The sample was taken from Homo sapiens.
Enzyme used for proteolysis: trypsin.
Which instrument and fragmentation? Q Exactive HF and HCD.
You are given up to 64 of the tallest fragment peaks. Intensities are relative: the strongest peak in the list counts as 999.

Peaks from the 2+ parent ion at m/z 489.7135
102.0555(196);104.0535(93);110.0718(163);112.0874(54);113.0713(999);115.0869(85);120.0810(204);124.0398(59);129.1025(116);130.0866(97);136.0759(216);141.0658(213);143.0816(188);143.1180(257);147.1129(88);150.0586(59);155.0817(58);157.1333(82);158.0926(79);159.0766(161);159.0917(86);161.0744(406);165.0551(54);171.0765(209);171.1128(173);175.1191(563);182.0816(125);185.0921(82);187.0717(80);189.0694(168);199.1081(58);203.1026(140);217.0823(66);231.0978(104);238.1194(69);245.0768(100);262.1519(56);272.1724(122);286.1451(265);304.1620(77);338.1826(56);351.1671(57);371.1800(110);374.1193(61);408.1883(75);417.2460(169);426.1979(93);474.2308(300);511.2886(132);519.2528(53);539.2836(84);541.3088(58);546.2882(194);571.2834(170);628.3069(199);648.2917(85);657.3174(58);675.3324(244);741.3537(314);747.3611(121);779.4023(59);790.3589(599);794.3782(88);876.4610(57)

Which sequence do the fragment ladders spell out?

Precursor neutral mass is 977.412 Da (m/z 489.7135, charge state 2+).

The y series is read from the C-terminus and starts from water plus a proton (19.018):
y1 175.1191: +156.1013 = R
y2 304.1620: +129.0429 = E
y3 417.2460: +113.0840 = L/I
y4 546.2882: +129.0422 = E
y5 675.3324: +129.0442 = E
y6 790.3589: +115.0265 = D
The last y ion falls 188.06 short of MH+, which corresponds to a gap, perhaps G + M, or S + T

Sequence with mass gaps: <188.06>DEELER. L is written for L/I.

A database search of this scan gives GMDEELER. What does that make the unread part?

The gap of 188.06 is GM, calculated 188.062.
Its calculated mass is 977.412 Da, and the precursor gives 977.412.

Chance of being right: 99%
Assigned peaks: y6 = 790.3589, y1 = 175.1191, a2 = 161.0744, y5 = 675.3324, imm E = 102.0555, y4 = 546.2882, y3 = 417.2460, b2 = 189.0694, imm M = 104.0535, y1-NH3 = 158.0926, y2 = 304.1620, int(DEE) = 374.1193, y5-H2O = 657.3174, imm R-NH3 = 112.0874